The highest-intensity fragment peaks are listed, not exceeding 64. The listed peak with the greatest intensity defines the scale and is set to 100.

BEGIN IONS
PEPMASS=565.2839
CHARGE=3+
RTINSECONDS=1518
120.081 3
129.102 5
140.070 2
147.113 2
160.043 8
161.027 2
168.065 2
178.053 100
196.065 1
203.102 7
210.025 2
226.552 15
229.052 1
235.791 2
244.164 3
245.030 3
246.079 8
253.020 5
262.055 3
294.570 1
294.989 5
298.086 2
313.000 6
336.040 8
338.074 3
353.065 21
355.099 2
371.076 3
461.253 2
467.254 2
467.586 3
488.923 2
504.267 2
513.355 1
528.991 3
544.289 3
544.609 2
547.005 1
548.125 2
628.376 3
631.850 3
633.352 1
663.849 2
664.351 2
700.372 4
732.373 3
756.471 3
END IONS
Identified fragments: y1 +K (147.11), y2 +P (244.16), y4 +RI (513.36), y5 +D (628.38), y6 +K (756.47), y10++ (663.85), y11++ +H (732.37), y1-H2O (129.10), y10-CH4SO++ (631.85), y11-CH4SO++ (700.37), a2 (203.10), imm(F) (120.08), y10++ M+1 (664.35)
Candidate peptides:
#1 TEHM(+15.99)FFEKDRIPK | 90%
Chemical formula: C76H116N20O22S
Theoretical neutral mass: 1692.8294 Da
Precursor mass error: +0.3 ppm
Bond coverage: 7 of 12
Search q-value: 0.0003
Organism: Fervidobacterium changbaicum

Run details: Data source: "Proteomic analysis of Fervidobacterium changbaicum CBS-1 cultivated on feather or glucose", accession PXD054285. Organism: Fervidobacterium changbaicum. Sample conditions: strain: CBS-1; genome: CP026721. Cleaved with trypsin. Acquired on Orbitrap Exploris 480.